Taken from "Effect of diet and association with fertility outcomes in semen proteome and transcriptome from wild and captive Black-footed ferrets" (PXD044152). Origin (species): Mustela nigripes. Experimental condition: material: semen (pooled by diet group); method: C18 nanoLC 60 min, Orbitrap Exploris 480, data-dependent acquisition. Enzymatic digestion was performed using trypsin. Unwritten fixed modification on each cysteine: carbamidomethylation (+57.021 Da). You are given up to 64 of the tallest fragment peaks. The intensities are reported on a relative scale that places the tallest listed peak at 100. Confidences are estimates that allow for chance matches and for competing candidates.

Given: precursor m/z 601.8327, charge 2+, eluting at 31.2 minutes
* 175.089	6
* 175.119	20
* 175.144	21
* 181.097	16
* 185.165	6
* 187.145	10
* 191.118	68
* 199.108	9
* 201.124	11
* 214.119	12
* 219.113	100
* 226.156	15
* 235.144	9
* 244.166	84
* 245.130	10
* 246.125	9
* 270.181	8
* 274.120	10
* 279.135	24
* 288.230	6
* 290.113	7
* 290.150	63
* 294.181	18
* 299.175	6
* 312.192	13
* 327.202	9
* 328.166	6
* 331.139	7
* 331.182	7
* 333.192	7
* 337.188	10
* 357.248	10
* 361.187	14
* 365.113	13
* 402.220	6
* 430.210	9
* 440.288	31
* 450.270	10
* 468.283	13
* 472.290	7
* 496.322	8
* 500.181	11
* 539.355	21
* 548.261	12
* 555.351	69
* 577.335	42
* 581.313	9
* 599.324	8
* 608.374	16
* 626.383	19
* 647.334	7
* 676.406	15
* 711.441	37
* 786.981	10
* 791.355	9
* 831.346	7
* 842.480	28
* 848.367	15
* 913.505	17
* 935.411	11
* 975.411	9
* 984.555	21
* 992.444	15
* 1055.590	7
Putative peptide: FAAAMGVPTIPK
Chance of being right: 99%
PTMs: none; Molecular formula: C56H91N13O14S; Matched intensity: 55%; Bond coverage: 8 of 11; Neutral mass: 1201.651 Da
Assigned peaks: [(244.17, "y2"), (357.25, "y3"), (555.35, "y5"), (711.44, "y7"), (842.48, "y8"), (984.56, "y10"), (1055.59, "y11"), (219.11, "b2"), (290.15, "b3"), (361.19, "b4"), (226.16, "y2-H2O"), (440.29, "y4-H2O"), (191.12, "a2"), (333.19, "a4"), (181.10, "int. PT-H2O"), (199.11, "int. PT"), (214.12, "int. AAA"), (274.12, "int. AAM"), (294.18, "int. PTI-H2O"), (312.19, "int. PTI")]